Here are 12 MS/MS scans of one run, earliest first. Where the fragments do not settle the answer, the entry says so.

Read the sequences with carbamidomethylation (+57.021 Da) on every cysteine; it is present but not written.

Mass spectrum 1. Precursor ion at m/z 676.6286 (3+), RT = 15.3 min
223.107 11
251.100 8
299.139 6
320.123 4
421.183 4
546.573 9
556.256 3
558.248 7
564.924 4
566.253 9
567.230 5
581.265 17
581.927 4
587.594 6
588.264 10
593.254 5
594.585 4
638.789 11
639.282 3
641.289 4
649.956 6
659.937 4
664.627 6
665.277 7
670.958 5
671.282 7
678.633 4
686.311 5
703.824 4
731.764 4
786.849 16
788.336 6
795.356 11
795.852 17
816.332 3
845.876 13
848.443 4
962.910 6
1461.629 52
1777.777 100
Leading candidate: SYSTQGQN[Deamidated]STYDYSNRR [leaning, 80%]; else SYSTQGQ[Deamidated]NSTYDYSNRR [doubtful, 5%]; else anything else [doubtful, 15%]
These differ only in where the modification sits.
Explained peaks, taking the likeliest candidate:
223.107 11 a2
251.100 8 b2
299.139 6 ?
320.123 4 b3-H2O
421.183 4 ?
546.573 9 ?
556.256 3 ?
558.248 7 ?
564.924 4 ?
566.253 9 ?
567.230 5 b5
581.265 17 y9^2
581.927 4 ?
587.594 6 ?
588.264 10 ?
593.254 5 ?
594.585 4 ?
638.789 11 y10^2
639.282 3 ?
641.289 4 ?
649.956 6 ?
659.937 4 ?
664.627 6 ?
665.277 7 ?
670.958 5 parent-NH3^3
671.282 7 ?
678.633 4 ?
686.311 5 ?
703.824 4 ?
731.764 4 ?
786.849 16 y13-NH3^2
788.336 6 ?
795.356 11 y13^2
795.852 17 y13^2 M+1
816.332 3 ?
845.876 13 y14^2
848.443 4 ?
962.910 6 ?
1461.629 52 y12
1777.777 100 y15

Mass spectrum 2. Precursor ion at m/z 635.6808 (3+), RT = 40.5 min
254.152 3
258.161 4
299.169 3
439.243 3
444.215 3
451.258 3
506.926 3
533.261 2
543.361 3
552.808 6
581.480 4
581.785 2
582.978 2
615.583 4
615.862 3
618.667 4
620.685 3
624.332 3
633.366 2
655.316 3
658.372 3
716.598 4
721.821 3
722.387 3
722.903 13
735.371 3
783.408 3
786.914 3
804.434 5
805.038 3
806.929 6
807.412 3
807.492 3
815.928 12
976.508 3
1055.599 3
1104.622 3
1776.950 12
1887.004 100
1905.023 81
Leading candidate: QGLYPNKKPQLTFDQK [fairly confident, 85%]; else anything else [doubtful, 15%]
Explained peaks:
254.152 3 ?
258.161 4 ?
299.169 3 b3
439.243 3 ?
444.215 3 b4-H2O
451.258 3 ?
506.926 3 ?
533.261 2 ?
543.361 3 ?
552.808 6 y9^2
581.480 4 ?
581.785 2 ?
582.978 2 ?
615.583 4 ?
615.862 3 ?
618.667 4 ?
620.685 3 ?
624.332 3 ?
633.366 2 ?
655.316 3 b6-H2O
658.372 3 ?
716.598 4 ?
721.821 3 ?
722.387 3 y12^2
722.903 13 ?
735.371 3 ?
783.408 3 b7-H2O
786.914 3 ?
804.434 5 ?
805.038 3 ?
806.929 6 b14-H2O^2
807.412 3 b14-NH3^2
807.492 3 ?
815.928 12 b14^2
976.508 3 y8
1055.599 3 ?
1104.622 3 y9
1776.950 12 y15
1887.004 100 ?
1905.023 81 parent

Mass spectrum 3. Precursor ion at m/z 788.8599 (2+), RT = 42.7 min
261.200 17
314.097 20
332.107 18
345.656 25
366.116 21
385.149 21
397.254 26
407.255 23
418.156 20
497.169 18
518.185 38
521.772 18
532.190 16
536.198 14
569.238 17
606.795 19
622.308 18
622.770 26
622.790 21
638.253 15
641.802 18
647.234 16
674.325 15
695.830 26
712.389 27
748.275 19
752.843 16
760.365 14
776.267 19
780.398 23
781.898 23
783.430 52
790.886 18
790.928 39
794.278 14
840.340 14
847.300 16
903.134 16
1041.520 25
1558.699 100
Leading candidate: EGFN[Deamidated]SEEASEVIHK [tentative, 55%]; else anything else [tentative, 45%]
Explained peaks:
261.200 17 ?
314.097 20 int. N[Deamidated]SE-H2O
332.107 18 int. N[Deamidated]SE
345.656 25 ?
366.116 21 ?
385.149 21 ?
397.254 26 y3
407.255 23 ?
418.156 20 ?
497.169 18 ?
518.185 38 b5-H2O
521.772 18 ?
532.190 16 ?
536.198 14 b5
569.238 17 ?
606.795 19 ?
622.308 18 ?
622.770 26 ?
622.790 21 ?
638.253 15 ?
641.802 18 ?
647.234 16 b6-H2O
674.325 15 ?
695.830 26 y12^2
712.389 27 y6
748.275 19 ?
752.843 16 ?
760.365 14 ?
776.267 19 b7-H2O
780.398 23 ?
781.898 23 ?
783.430 52 y7
790.886 18 ?
790.928 39 ?
794.278 14 b7
840.340 14 ?
847.300 16 b8-H2O
903.134 16 ?
1041.520 25 y9
1558.699 100 ?

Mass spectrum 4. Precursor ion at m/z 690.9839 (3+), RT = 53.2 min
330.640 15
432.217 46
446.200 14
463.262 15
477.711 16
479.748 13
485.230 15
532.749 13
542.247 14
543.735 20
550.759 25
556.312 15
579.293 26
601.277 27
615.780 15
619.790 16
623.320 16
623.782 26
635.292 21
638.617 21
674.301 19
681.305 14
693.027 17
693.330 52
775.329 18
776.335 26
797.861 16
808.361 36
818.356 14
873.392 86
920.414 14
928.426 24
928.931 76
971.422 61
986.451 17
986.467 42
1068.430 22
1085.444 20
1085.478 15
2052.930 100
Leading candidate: NTGEDKDLINYN[Deamidated]NFDAAR [fairly confident, 90%]
Explained peaks:
330.640 15 ?
432.217 46 y4
446.200 14 ?
463.262 15 ?
477.711 16 ?
479.748 13 ?
485.230 15 b9-NH3^2
532.749 13 ?
542.247 14 b10-NH3^2
543.735 20 ?
550.759 25 b10^2
556.312 15 ?
579.293 26 y5
601.277 27 ?
615.780 15 ?
619.790 16 ?
623.320 16 ?
623.782 26 b11-NH3^2
635.292 21 ?
638.617 21 ?
674.301 19 ?
681.305 14 b12-NH3^2
693.027 17 ?
693.330 52 y6
775.329 18 ?
776.335 26 ?
797.861 16 ?
808.361 36 y7
818.356 14 ?
873.392 86 b8
920.414 14 ?
928.426 24 y16^2
928.931 76 ?
971.422 61 y8
986.451 17 ?
986.467 42 b9
1068.430 22 y9-NH3
1085.444 20 ?
1085.478 15 y9
2052.930 100 ?

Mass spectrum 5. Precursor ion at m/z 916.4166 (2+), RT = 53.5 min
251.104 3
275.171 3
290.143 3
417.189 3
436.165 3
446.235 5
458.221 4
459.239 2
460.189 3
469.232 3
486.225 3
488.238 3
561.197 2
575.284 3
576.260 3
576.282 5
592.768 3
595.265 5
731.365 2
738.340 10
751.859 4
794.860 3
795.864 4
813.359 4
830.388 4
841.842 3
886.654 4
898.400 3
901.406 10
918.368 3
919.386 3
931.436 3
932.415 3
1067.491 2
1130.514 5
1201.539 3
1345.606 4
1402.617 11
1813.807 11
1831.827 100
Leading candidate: GWSVGGSAQTYYEN[Deamidated]GVR [fairly confident, 90%]
Explained peaks:
251.104 3 ?
275.171 3 ?
290.143 3 ?
417.189 3 ?
436.165 3 ?
446.235 5 y4
458.221 4 ?
459.239 2 ?
460.189 3 ?
469.232 3 ?
486.225 3 ?
488.238 3 ?
561.197 2 ?
575.284 3 y5
576.260 3 ?
576.282 5 ?
592.768 3 y10-NH3^2
595.265 5 ?
731.365 2 ?
738.340 10 y6
751.859 4 ?
794.860 3 y15^2
795.864 4 ?
813.359 4 b9-NH3
830.388 4 b9
841.842 3 ?
886.654 4 ?
898.400 3 ?
901.406 10 y7
918.368 3 ?
919.386 3 ?
931.436 3 b10
932.415 3 ?
1067.491 2 ?
1130.514 5 y9
1201.539 3 y10
1345.606 4 y12
1402.617 11 y13
1813.807 11 ?
1831.827 100 parent

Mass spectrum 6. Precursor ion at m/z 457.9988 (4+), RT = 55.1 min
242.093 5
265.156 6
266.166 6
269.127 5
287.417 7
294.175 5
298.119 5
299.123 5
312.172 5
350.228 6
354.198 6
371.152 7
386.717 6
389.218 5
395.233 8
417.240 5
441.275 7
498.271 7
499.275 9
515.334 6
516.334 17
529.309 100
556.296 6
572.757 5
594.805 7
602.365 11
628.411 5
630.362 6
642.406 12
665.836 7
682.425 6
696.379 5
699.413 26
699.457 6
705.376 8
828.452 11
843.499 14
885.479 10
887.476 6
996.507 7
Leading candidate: KKEMIWQGEGLGTLT[Dehydrated]R [doubtful, 15%]; else KKEMIWQGEGIGTLT[Dehydrated]R [doubtful, 15%]; else KKEMIWQGEGLGT[Dehydrated]LTR [doubtful, 15%]; else anything else [tentative, 55%]
Explained peaks, taking the likeliest candidate:
242.093 5 ?
265.156 6 y5^2
266.166 6 ?
269.127 5 ?
287.417 7 ?
294.175 5 ?
298.119 5 ?
299.123 5 ?
312.172 5 ?
350.228 6 ?
354.198 6 ?
371.152 7 ?
386.717 6 ?
389.218 5 ?
395.233 8 ?
417.240 5 ?
441.275 7 ?
498.271 7 y10-H2O^2
499.275 9 b4-H2O
515.334 6 ?
516.334 17 ?
529.309 100 y5
556.296 6 ?
572.757 5 ?
594.805 7 ?
602.365 11 a5
628.411 5 ?
630.362 6 b5
642.406 12 ?
665.836 7 ?
682.425 6 ?
696.379 5 ?
699.413 26 y7
699.457 6 ?
705.376 8 ?
828.452 11 y8
843.499 14 ?
885.479 10 y9
887.476 6 ?
996.507 7 y10-NH3

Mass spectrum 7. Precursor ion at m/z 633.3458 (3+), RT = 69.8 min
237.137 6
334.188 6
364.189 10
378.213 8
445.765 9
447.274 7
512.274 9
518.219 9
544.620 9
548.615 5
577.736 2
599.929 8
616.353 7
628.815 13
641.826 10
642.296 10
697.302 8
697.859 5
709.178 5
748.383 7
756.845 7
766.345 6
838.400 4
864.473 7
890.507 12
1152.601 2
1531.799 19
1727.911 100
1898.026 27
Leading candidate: AVPVHLEFDFTRPIEK [leaning, 75%]; else anything else [doubtful, 25%]
Explained peaks:
237.137 6 int. VH
334.188 6 int. PVH
364.189 10 ?
378.213 8 ?
445.765 9 y7^2
447.274 7 int. PVHL
512.274 9 ?
518.219 9 ?
544.620 9 ?
548.615 5 ?
577.736 2 ?
599.929 8 ?
616.353 7 ?
628.815 13 b11^2
641.826 10 ?
642.296 10 ?
697.302 8 ?
697.859 5 y11^2
709.178 5 ?
748.383 7 ?
756.845 7 ?
766.345 6 ?
838.400 4 ?
864.473 7 y14^2
890.507 12 y7
1152.601 2 y9
1531.799 19 y12
1727.911 100 y14
1898.026 27 parent

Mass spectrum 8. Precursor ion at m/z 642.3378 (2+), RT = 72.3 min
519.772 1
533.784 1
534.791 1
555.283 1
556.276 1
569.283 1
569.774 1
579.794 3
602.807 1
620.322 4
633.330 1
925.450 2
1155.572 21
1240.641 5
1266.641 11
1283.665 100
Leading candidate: no confident match

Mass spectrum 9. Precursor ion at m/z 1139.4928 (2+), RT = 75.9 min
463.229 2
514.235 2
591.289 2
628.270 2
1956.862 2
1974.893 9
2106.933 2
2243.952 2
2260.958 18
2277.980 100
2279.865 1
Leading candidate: DGMPINNGNNTNDGTTAQSSGGR [tentative, 60%]; else anything else [tentative, 40%]
Explained peaks:
463.229 2 y5
514.235 2 b5
591.289 2 y6
628.270 2 b6
1956.862 2 y20-H2O
1974.893 9 y20
2106.933 2 ?
2243.952 2 ?
2260.958 18 ?
2277.980 100 parent
2279.865 1 ?

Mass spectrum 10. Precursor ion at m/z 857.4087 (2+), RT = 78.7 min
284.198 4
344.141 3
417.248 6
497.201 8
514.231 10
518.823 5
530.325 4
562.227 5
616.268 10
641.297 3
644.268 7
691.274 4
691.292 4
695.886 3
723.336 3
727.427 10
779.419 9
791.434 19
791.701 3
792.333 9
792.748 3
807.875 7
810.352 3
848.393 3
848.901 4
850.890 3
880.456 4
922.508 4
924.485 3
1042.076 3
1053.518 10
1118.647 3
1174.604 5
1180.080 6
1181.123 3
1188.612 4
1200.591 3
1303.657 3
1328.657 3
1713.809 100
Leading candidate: VN[Deamidated]GNQFMMFNIIER [fairly confident, 90%]; else VNGN[Deamidated]QFMMFNIIER [doubtful, 5%]
These differ only in where the modification sits.
Explained peaks, taking the likeliest candidate:
284.198 4 ?
344.141 3 ?
417.248 6 y3
497.201 8 b5-NH3
514.231 10 b5
518.823 5 ?
530.325 4 y4
562.227 5 ?
616.268 10 ?
641.297 3 ?
644.268 7 b6-NH3
691.274 4 ?
691.292 4 ?
695.886 3 ?
723.336 3 ?
727.427 10 ?
779.419 9 ?
791.434 19 y6
791.701 3 ?
792.333 9 b7
792.748 3 ?
807.875 7 y13^2
810.352 3 ?
848.393 3 parent-H2O^2
848.901 4 parent-NH3^2
850.890 3 ?
880.456 4 ?
922.508 4 ?
924.485 3 ?
1042.076 3 ?
1053.518 10 y8
1118.647 3 ?
1174.604 5 ?
1180.080 6 ?
1181.123 3 ?
1188.612 4 ?
1200.591 3 y9
1303.657 3 ?
1328.657 3 y10
1713.809 100 parent

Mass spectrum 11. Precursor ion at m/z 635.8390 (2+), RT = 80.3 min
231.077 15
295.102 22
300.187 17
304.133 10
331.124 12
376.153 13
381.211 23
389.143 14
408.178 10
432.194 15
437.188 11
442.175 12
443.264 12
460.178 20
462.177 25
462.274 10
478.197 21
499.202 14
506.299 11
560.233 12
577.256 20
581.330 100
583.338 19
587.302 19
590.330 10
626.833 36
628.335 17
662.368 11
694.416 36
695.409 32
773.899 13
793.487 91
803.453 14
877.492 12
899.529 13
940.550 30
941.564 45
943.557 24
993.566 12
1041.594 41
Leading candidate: NN[Deamidated]TFVISLFSK [leaning, 80%]; else N[Deamidated]NTFVISLFSK [doubtful, 20%]
These differ only in where the modification sits.
Explained peaks, taking the likeliest candidate:
231.077 15 ?
295.102 22 ?
300.187 17 ?
304.133 10 ?
331.124 12 b3
376.153 13 ?
381.211 23 y3
389.143 14 ?
408.178 10 ?
432.194 15 ?
437.188 11 ?
442.175 12 ?
443.264 12 ?
460.178 20 b4-H2O
462.177 25 ?
462.274 10 y8-NH3^2
478.197 21 b4
499.202 14 ?
506.299 11 ?
560.233 12 b5-NH3
577.256 20 b5
581.330 100 y5
583.338 19 ?
587.302 19 ?
590.330 10 ?
626.833 36 parent-H2O^2
628.335 17 ?
662.368 11 ?
694.416 36 y6
695.409 32 ?
773.899 13 ?
793.487 91 y7
803.453 14 ?
877.492 12 ?
899.529 13 ?
940.550 30 y8
941.564 45 ?
943.557 24 ?
993.566 12 ?
1041.594 41 y9

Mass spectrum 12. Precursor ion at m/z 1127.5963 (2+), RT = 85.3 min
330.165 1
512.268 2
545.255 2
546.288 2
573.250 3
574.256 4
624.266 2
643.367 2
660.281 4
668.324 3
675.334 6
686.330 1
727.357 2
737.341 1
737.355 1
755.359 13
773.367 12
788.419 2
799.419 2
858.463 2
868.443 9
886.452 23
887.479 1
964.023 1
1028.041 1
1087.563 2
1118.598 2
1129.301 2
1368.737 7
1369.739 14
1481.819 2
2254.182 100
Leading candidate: SLEGGESIIPALDALIEQAAEK [fairly confident, 90%]
Explained peaks:
330.165 1 b3
512.268 2 ?
545.255 2 a6
546.288 2 y5
573.250 3 b6
574.256 4 ?
624.266 2 ?
643.367 2 ?
660.281 4 b7
668.324 3 ?
675.334 6 y6
686.330 1 ?
727.357 2 ?
737.341 1 ?
737.355 1 ?
755.359 13 b8-H2O
773.367 12 b8
788.419 2 y7
799.419 2 ?
858.463 2 ?
868.443 9 b9-H2O
886.452 23 b9
887.479 1 ?
964.023 1 ?
1028.041 1 ?
1087.563 2 y10
1118.598 2 parent-H2O^2
1129.301 2 ?
1368.737 7 y13
1369.739 14 ?
1481.819 2 y14
2254.182 100 parent

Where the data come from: The material is from Flavobacterium johnsoniae. The sample: medium: CYE medium. The protein sample was treated with trypsin for digestion. For these measurements the instrument was timsTOF Pro.